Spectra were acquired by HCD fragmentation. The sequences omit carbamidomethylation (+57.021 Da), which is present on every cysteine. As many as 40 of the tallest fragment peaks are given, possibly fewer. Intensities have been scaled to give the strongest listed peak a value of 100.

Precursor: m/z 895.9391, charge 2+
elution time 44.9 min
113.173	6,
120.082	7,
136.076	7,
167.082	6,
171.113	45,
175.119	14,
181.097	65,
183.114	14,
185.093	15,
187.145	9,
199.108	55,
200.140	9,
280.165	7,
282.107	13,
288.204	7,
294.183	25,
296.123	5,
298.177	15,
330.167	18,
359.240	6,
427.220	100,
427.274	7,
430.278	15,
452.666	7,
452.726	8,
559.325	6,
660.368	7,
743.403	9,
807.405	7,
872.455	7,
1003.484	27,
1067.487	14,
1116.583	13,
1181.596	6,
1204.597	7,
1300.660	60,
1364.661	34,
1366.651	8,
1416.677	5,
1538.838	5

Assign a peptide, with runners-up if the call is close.
PTLDPSLMEM(ox)TEAALR, probability 90%; alternatively PTLDPSLM(ox)EMTEAALR, probability 10%
Localization is not certain.

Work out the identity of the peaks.
- 427.220: b4
- 181.097: b2-H2O
- 1300.660: y12-CH4SO
- 199.108: b2
- 171.113: a2
- 1364.661: y12
- 1003.484: y9-CH4SO
- 294.183: b3-H2O
- 330.167: int TLD
- 185.093: int PS
- 298.177: int PSL
- 430.278: y4
- 1067.487: y9
- 175.119: y1
- 743.403: y7-CH4SO
- 807.405: y7
- 660.368: y6
- 288.204: y2
- 872.455: y8-CH4SO
- 280.165: int PSL-H2O
- 359.240: y3
- 167.082: int PS-H2O
- 559.325: y5

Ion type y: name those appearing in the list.
y1, y2, y3, y4, y5, y6, y7, y9 and y12.